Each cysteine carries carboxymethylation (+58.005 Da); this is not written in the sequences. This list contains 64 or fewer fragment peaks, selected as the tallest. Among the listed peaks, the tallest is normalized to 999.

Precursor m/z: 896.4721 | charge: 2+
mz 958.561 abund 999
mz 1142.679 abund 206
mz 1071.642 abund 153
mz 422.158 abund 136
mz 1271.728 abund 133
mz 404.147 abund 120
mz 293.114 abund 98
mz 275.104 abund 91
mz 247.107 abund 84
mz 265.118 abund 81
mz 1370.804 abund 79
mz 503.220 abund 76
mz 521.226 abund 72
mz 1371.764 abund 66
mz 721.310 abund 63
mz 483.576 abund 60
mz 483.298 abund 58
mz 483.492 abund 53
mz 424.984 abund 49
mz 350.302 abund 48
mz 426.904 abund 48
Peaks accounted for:
| m/z | ion |
|---|---|
| 265.12 | a2 |
| 275.10 | b2-H2O |
| 293.11 | b2 |
| 404.15 | b3-H2O |
| 422.16 | b3 |
| 503.22 | b4-H2O |
| 521.23 | b4 |
| 721.31 | b6 |
| 958.56 | y9 |
| 1071.64 | y10 |
| 1142.68 | y11 |
| 1271.73 | y12 |
| 1370.80 | y13 |
Top hit: EYEVEAIPTQITTGLK (90%)
PTMs: none; Formula: C80H130N18O28; Intensity explained: 83%; Bonds covered: 6 of 15; Measured neutral mass: 1790.930 Da; Order taken from the database: E1-Y2, P8-K16

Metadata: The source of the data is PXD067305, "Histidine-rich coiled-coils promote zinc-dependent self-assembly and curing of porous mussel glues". Biological source: Mytilus edulis. Cleaved with trypsin. Instrument used: Orbitrap Fusion.